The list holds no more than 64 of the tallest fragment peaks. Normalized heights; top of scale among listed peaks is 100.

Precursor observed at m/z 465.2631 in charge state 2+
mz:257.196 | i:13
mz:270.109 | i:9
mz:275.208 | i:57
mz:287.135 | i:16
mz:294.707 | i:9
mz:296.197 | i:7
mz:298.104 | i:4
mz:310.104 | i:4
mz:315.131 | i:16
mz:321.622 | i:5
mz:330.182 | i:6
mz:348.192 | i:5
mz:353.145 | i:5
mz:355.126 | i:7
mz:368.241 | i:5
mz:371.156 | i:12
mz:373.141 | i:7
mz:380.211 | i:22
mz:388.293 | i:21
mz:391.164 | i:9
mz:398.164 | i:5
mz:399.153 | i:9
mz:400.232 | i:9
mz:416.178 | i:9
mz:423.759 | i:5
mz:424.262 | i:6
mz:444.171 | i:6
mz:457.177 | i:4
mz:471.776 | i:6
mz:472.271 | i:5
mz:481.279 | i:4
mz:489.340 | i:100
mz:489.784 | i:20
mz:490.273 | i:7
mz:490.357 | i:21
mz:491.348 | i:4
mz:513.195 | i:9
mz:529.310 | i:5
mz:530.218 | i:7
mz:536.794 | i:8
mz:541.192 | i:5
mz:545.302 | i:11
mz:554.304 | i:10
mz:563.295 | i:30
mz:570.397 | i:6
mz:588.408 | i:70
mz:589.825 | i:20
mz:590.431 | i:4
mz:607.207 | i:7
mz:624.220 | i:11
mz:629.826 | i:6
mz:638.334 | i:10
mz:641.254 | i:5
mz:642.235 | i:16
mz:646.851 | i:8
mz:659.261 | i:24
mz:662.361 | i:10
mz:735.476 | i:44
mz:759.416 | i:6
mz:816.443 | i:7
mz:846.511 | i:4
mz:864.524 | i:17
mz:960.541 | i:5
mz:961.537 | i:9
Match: LGPVYGRPA
How sure: 0.90
Chemical formula: C43H68N12O11 | Bond coverage: 5 of 8 | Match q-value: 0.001 | Species: Myxococcus xanthus | Observed mass: 928.512 Da
Interpreted peaks:
y7^2+: 380.21
y4: 400.23
y5: 563.30
y6: 662.36
y7: 759.42
y8: 816.44
Likely co-fragmented peptide: TNAENEFVTIKK/3 at m/z 465.25, with y2 275.21, b3 287.14, y3 388.29, b4 416.18, y4 489.34, b5 530.22, y5 588.41, b6 659.26, y6 735.48, y7 864.52

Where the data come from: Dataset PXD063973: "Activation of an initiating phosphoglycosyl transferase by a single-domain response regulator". Species of origin: Myxococcus xanthus DK 1622. Sample conditions: strain: DK1622 background; material: cells. Peptides were generated by digestion with trypsin. How were the spectra acquired? On Orbitrap Exploris 480, using HCD.